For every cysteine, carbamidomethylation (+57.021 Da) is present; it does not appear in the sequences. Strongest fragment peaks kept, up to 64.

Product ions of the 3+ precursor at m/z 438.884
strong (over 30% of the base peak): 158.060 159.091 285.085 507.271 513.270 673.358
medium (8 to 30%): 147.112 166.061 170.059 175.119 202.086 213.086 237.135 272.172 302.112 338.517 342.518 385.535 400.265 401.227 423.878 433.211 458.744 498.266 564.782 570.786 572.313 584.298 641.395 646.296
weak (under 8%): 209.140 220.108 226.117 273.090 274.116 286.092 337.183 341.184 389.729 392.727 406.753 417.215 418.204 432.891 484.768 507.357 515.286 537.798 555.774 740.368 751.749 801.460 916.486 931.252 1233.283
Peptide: WDPDKTGDKPR - very high
Modified residues: none
Matched intensity: 53%
Source protein: Succinate dehydrogenase [ubiquinone] iron-sulfur subunit, mitochondrial (Sdhb, A0A3L7I8S0)
Position in protein: 53-63
Measured neutral mass: 1313.630 Da
Stretches of unproven order: none
Assignments: {"159.09": "immonium W", "175.12": "y1", "213.09": "internal DP", "272.17": "y2", "274.12": "a2", "302.11": "b2", "337.18": "y6^2", "338.52": "y9^3", "392.73": "y7-17^2", "400.27": "y3", "401.23": "y7^2", "432.89": "precursor-18^3", "433.21": "precursor-17^3", "458.74": "y8^2", "498.27": "y4-17", "507.27": "y9^2", "515.29": "y4", "555.77": "y10-18^2", "564.78": "y10^2", "572.31": "y5", "673.36": "y6", "801.46": "y7", "916.49": "y8"}

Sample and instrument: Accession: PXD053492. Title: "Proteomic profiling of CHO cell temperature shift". Source species: Cricetulus griseus. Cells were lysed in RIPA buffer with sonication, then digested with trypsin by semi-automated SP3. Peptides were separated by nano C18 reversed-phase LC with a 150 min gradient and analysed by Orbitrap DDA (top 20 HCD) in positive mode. Sample conditions: strain: CHO-K1 (monoclonal antibody producing); material: cells; medium: SFM-II; treatment: temperature shift to 31 °C. Cleavage enzyme: trypsin. MS/MS on Orbitrap Eclipse, fragmentation by HCD.